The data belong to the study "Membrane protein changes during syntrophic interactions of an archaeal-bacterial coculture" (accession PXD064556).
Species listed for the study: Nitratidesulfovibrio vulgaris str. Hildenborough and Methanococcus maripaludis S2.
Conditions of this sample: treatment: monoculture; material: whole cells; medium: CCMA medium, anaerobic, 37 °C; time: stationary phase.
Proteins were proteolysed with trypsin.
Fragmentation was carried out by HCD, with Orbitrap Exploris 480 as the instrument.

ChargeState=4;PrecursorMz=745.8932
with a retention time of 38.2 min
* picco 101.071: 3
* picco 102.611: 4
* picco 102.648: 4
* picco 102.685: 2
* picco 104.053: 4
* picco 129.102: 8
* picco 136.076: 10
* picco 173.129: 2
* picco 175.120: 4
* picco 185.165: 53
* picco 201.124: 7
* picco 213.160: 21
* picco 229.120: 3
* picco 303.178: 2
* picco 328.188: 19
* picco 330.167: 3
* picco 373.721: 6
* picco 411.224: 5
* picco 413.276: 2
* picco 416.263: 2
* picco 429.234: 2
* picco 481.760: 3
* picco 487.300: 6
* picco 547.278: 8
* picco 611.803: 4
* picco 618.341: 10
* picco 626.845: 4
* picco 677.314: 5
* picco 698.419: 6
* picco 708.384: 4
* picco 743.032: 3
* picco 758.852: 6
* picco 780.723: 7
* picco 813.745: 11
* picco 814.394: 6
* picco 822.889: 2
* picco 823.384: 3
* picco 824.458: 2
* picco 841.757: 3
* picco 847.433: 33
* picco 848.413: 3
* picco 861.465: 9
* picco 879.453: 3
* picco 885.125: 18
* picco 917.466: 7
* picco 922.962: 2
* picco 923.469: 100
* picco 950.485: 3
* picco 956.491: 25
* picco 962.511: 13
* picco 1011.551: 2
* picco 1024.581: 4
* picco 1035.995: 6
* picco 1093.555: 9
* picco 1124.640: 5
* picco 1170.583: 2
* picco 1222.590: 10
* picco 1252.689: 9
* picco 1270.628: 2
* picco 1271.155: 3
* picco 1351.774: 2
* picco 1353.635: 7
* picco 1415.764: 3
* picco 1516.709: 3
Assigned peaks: 923.47 (y23+++), 185.17 (a2), 847.43 (y21+++), 956.49 (y24+++), 213.16 (b2), 328.19 (b3), 885.13 (y22+++), 962.51 (y8), 813.75 (y20+++), 1222.59 (y10), 618.34 (y5), 136.08 (Imm-Y), 1093.56 (y9), 861.47 (y7), 547.28 (y9++), 201.12 (int. TV), 780.72 (y19+++), 1353.64 (y11), 758.85 (y12++), 1036.00 (y17++), 487.30 (y4), 373.72 (y6++), 677.31 (y11++), 611.80 (y10++), 104.05 (Imm-M), 175.12 (y1), 1516.71 (y12), 481.76 (y8++), 330.17 (int. DLT), 229.12 (int. DL), 743.03 (y18+++), 101.07 (Imm-Q), 823.38 (y13++ 13C), 416.26 (y3), 1170.58 (y19++), 303.18 (y2), 429.23 (int. VDLT), 822.89 (y13++), 173.13 (int. TV-CO)
Peptide call: IVDLTVLRPESLQYMEMTDKMAIQR
ID confidence: confident
Monoisotopic mass: 2979.5232 Da | Explained intensity: 82% | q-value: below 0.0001 | From protein: DZANK-type domain-containing protein (MMP1261, Q6LXT6) | Organism: Methanococcus maripaludis | Measured neutral mass: 2979.544 Da | Residues whose order the peaks leave open: P9-L12